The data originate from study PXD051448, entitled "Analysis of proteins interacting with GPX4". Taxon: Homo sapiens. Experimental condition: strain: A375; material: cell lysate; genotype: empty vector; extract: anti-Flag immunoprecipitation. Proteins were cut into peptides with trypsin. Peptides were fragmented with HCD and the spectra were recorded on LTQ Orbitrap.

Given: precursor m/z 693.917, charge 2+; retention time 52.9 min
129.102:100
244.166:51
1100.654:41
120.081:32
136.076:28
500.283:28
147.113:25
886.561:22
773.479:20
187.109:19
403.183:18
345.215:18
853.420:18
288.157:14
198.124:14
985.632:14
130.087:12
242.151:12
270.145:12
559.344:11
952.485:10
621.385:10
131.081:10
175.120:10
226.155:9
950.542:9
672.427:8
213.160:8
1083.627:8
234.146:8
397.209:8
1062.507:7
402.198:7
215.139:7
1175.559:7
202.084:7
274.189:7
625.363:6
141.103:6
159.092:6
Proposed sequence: [+57.0215]-TKDVLTITLTPK, moderate
Neutral mass: 1385.819 Da
Matched peaks: {"y1-H2O": 129.102, "y2": 244.166, "y10": 1100.654, "y1": 147.113, "y8": 886.561, "y7": 773.479, "y3": 345.215, "y9": 985.632, "y1-NH3": 130.087, "b2-NH3": 270.145, "y5": 559.344, "a1": 131.081, "y2-H2O": 226.155, "y6": 672.427, "y10-NH3": 1083.627, "b3": 402.198}